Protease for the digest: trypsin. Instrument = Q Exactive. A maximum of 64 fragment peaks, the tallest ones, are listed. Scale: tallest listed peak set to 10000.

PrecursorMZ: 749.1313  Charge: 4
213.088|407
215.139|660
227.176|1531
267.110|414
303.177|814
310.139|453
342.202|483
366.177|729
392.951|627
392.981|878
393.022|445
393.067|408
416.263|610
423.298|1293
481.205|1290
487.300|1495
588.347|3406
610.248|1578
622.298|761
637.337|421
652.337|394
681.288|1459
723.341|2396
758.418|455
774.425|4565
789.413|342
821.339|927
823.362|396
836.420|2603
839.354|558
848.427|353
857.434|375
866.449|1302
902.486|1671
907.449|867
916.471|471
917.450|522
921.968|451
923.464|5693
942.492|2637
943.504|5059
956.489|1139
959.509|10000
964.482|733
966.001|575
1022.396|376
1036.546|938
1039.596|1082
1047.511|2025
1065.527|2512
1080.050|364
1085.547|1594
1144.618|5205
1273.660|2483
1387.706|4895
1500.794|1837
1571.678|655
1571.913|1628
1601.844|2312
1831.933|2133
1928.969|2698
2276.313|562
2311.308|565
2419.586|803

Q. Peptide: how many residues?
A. A total of 26 residues.

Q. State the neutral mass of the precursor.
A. Result 2992.496 Da; calc: (m/z − 1.00728) × 4.

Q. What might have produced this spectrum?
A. LIDEVHEAGTPTETLNEK[Carbamidomethyl]GQWTALQR
Estimated probability: 90%
Competing matches: nothing close

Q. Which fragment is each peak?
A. int. TL = 215.139 | b2 = 227.176 | int. HE = 267.110 | y2 = 303.177 | b3 = 342.202 | int. EVH = 366.177 | y3 = 416.263 | int. DEVH = 481.205 | y4 = 487.300 | y5 = 588.347 | y10++ = 637.337 | y6 = 774.425 | b7 = 836.420 | y14-NH3++ = 857.434 | y7 = 902.486 | b8 = 907.449 | y15++ = 916.471 | y8-NH3 = 942.492 | y16-NH3++ = 956.489 | y8 = 959.509 | b9 = 964.482 | b10-H2O = 1047.511 | b10 = 1065.527 | y9 = 1144.618 | y10 = 1273.660 | y11 = 1387.706 | y12 = 1500.794 | y13 = 1601.844 | y15 = 1831.933 | y16 = 1928.969

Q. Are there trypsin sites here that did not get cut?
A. No missed sites.

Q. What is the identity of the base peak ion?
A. Ion: y8. m/z: 959.509. Corresponds to the last 8 residues (GQWTALQR), charge 1+.

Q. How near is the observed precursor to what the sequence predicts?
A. The calculated m/z comes out at 749.1295, for an error of +2.4 ppm.